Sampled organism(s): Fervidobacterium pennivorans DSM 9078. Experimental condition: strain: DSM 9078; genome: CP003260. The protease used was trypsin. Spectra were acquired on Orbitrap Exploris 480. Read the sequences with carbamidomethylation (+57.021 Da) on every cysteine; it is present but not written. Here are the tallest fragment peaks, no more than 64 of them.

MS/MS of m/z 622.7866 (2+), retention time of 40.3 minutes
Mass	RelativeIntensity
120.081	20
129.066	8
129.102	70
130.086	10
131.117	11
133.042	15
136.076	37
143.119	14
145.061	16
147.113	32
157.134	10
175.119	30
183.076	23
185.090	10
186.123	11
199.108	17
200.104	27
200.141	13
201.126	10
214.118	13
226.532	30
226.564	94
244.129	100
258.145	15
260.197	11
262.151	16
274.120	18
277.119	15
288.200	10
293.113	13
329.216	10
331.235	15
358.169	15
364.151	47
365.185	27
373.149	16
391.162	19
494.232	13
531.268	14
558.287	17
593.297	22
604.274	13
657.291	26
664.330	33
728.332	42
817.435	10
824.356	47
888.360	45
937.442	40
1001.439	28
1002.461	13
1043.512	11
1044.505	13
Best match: SGVLCAYEAM(ox)K
Conf.: almost certain, 99%
Modified residues: oxidation on M10 | Molecular formula: C52H85N13O18S2 | Precursor error: +0.8 ppm | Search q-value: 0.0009 | Protein: Theronine dehydrogenase-like Zn-dependent dehydrogenase (Ferpe_0540, H9UAY5) | Species: Fervidobacterium pennivorans | Neutral mass: 1243.559 Da | Residues whose order the peaks leave open: S1-G2, A9-M10
Assigned peaks:
129.102,y1-H2O
130.086,y1-NH3
133.042,imm(C(cam))
136.076,imm(Y)
145.061,b2
147.113,y1
244.129,b3
277.119,y2-NH3
364.151,internal AYE
365.185,y3
494.232,y4
593.297,y5-CH4SO
657.291,y5
664.330,y6-CH4SO
728.332,y6
824.356,y7-CH4SO
888.360,y7
937.442,y8-CH4SO
1001.439,y8